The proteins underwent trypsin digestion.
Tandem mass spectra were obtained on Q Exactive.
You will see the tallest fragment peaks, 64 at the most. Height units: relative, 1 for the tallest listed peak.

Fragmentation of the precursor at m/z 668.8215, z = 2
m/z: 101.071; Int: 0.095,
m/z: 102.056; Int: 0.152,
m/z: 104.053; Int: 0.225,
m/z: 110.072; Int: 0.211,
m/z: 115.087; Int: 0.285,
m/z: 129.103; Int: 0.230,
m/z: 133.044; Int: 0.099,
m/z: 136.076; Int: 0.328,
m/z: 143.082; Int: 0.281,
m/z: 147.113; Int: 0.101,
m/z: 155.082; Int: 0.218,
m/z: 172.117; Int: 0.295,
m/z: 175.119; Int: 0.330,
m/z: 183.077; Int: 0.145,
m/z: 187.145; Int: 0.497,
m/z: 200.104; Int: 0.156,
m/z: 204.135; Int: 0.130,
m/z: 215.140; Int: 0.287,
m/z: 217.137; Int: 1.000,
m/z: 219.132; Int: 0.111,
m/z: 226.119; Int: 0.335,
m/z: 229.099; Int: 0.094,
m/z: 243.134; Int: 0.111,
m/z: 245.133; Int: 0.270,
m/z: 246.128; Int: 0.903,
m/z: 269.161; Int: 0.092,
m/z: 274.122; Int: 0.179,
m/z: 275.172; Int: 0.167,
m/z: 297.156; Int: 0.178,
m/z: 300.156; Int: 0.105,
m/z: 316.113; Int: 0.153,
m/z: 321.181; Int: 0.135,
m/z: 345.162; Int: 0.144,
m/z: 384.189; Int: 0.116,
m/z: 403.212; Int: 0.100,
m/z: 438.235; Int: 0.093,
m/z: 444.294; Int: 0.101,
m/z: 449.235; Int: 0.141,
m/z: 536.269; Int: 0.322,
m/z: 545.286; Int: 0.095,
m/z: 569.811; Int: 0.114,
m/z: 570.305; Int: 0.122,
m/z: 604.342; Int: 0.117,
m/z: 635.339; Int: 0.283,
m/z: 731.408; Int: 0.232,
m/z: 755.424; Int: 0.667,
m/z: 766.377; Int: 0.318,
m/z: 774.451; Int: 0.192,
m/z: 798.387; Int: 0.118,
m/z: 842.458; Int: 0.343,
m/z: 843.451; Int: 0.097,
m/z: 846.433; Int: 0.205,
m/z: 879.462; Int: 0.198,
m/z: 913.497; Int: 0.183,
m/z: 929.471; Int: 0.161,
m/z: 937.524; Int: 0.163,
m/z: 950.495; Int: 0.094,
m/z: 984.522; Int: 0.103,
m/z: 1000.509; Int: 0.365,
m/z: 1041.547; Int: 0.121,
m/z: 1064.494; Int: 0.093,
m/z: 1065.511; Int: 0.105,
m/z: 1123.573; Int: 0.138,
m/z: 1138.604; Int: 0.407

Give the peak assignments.
147.11 y1, 321.18 y3, 449.24 y5, 536.27 y6, 635.34 y7, 766.38 y8, 879.46 y9, 950.50 y10, 1065.51 y11, 143.08 b2, 129.10 y1-18, 115.09 a2, 102.06 immonium E, 104.05 immonium M

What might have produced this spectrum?
AAEDALMVSGASSK, very strong, 99%

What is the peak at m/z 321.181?
m/z 321.181 represents y3, namely the last 3 residues (SSK), charge 1+.

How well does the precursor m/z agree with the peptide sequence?
The error is -4.2 ppm, given a calculated m/z of 668.8243.

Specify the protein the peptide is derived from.
WD repeat containing protein 57 (NCU09843, Q7S0G9), residues 358 to 371.

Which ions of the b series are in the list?
b2.